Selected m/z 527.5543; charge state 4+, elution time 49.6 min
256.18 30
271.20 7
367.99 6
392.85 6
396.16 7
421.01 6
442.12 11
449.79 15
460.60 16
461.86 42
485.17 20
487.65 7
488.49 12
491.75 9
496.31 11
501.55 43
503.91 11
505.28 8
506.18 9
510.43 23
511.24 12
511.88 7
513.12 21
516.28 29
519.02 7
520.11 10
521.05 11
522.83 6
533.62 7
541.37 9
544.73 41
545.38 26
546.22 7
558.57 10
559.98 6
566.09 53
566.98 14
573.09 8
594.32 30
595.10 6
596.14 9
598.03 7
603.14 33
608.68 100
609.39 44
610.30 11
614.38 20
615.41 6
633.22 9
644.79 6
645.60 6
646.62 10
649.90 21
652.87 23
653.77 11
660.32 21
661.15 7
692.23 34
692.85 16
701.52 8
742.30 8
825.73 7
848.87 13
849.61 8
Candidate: [Carbamidomethyl]-IIKPC[Carbamidomethyl]NHVLSLSFPIRR
Estimated probability: 40%
Runners-up: IIKPC[Carbamidomethyl]NH[Carbamidomethyl]VLSLSFPIRR [20%]; IIK[Carbamidomethyl]PC[Carbamidomethyl]NHVLSLSFPIRR [10%]
Neutral mass: 2106.188 Da
Fragment assignments (top candidate): y15+++ (608.68), y14+++ (566.09), b8-H2O++ (501.55), y9++ (544.73), a2 (256.18), y10++ (594.32), b8++ (510.43), y14++ (848.87), y8++ (488.49), y16+++ (646.62), y4 (541.37), y4++ (271.20)

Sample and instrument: Recorded for this sample: material: liver. Protease for the digest: trypsin. Fragmentation was carried out by CID. MS2 resolution: low (0.5 m/z tolerance).